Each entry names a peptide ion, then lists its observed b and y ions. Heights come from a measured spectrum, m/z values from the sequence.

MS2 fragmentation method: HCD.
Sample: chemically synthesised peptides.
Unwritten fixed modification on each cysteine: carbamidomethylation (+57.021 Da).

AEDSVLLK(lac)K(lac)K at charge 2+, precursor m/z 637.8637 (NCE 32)
147.11	100	y(1)
201.09	67	b(2)
316.11	22	b(3)
347.23	43	y(2)
387.26	4	y(5)(2+)
403.15	13	b(4)
502.21	10	b(5)
547.34	56	y(3)
615.30	11	b(6)
660.43	39	y(4)
728.38	1	b(7)
773.51	83	y(5)
872.58	15	y(6)
959.61	13	y(7)
1074.64	27	y(8)
1203.68	4	y(9)

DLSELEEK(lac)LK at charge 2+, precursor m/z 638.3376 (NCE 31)
147.11	30	y(1)
229.12	83	b(2)
260.20	10	y(2)
316.15	22	b(3)
416.24	8	y(6)(2+)
445.19	9	b(4)
460.31	23	y(3)
480.77	1	y(7)(2+)
524.28	4	y(8)(2+)
558.28	8	b(5)
589.36	30	y(4)
687.32	1	b(6)
718.40	64	y(5)
816.36	1	b(7)
831.48	75	y(6)
960.52	32	y(7)
1016.48	1	b(8)
1047.56	100	y(8)
1129.56	3	b(9)

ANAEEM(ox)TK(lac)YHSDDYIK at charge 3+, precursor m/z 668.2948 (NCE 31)
147.11	47	y(1)
186.09	100	b(2)
257.12	18	b(3)
260.20	16	y(2)
327.16	2	y(5)(2+)
386.17	3	b(4)
423.26	18	y(3)
520.74	3	y(8)(2+)
538.29	17	y(4)
620.80	9	y(9)(2+)
653.31	6	y(5)
671.32	12	y(10)(2+)
733.30	1	b(12)(2+)
740.35	28	y(6)
744.84	15	y(11)(2+)
809.36	22	y(12)(2+)
873.88	15	y(13)(2+)
877.41	35	y(7)
909.40	35	y(14)(2+)
963.41	3	b(8)
966.42	2	y(15)(2+)
1040.47	25	y(8)
1240.58	3	y(9)
1341.63	10	y(10)